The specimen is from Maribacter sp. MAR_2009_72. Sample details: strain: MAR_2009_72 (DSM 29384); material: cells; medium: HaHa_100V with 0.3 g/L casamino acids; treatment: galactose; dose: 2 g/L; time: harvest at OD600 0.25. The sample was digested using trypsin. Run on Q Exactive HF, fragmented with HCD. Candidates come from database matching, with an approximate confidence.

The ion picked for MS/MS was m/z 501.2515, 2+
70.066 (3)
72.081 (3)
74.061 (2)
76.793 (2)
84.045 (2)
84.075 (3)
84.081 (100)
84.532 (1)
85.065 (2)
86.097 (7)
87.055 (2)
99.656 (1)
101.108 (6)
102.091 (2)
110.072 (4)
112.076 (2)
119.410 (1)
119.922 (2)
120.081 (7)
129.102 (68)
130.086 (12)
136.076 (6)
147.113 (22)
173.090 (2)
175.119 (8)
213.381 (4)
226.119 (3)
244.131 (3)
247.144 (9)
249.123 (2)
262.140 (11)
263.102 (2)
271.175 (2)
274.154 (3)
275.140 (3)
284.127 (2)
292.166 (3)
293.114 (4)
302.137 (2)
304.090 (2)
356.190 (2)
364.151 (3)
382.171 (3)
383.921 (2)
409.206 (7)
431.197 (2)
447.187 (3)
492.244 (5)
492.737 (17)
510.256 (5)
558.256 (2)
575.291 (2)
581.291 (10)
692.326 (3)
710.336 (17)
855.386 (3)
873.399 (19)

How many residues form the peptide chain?
The peptide has 8 residues.

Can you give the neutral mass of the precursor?
Using (m/z − 1.00728) × 2, the mass is 1000.488 Da.

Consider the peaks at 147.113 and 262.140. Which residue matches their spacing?
Between the peaks lies a gap of 115.027, matching aspartate (D), for which the residue mass is 115.027.

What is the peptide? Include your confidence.
KYEATFDK 99%

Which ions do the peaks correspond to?
Imm-T 74.061, Imm-E-H2O 84.045, Imm-K-NH3 84.081, a1 101.108, Imm-F 120.081, y1-H2O 129.102, y1-NH3 130.086, Imm-Y 136.076, y1 147.113, y2-H2O 244.131, y2 262.140, b2-H2O 274.154, b2-NH3 275.140, internal EAT-H2O 284.127, b2 292.166, internal EAT 302.137, internal YEA 364.151, y3 409.206, b4 492.244, precursor-NH3++ 492.737, y4 510.256, b5-H2O 575.291, y5 581.291, y6-H2O 692.326, y6 710.336, b7 855.386, y7 873.399